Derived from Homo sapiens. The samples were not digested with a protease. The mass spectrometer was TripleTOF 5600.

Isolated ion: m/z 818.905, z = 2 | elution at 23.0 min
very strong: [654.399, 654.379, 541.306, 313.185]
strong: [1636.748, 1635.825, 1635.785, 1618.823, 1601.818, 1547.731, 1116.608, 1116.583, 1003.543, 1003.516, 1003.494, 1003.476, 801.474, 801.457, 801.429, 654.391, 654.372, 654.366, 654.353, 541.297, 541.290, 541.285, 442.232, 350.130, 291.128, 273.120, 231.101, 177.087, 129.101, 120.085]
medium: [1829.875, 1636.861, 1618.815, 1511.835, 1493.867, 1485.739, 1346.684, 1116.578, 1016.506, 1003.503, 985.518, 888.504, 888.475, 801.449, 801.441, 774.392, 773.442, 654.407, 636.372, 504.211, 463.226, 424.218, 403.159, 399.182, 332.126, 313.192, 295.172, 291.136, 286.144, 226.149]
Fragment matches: y2 +SA (177.087), y3 +N (291.128), b3 +SPK (313.185), b4 +E (442.232), b5 +V (541.297), b6 +I (654.379), b7 +F (801.449), b8 +S (888.475), b9 +D (1003.503), b10 +I (1116.583), b12 +TE (1346.684), b14 +NS (1547.731), b14^2+ (774.392), y3-H2O (273.120), b3-H2O (295.172), b4-H2O (424.218), b6-H2O (636.372), b9-H2O (985.518), FSD internal (350.130)
Candidate sequences: {"SPKEVIFSDITENSA": "almost certain"}
Modified residues: none; Explained intensity: 30%; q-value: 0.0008; Source protein: Tenascin (TNC, P24821); Position in protein: 1712-1726; Protein's organism: Homo sapiens; Precursor neutral mass: 1635.795 Da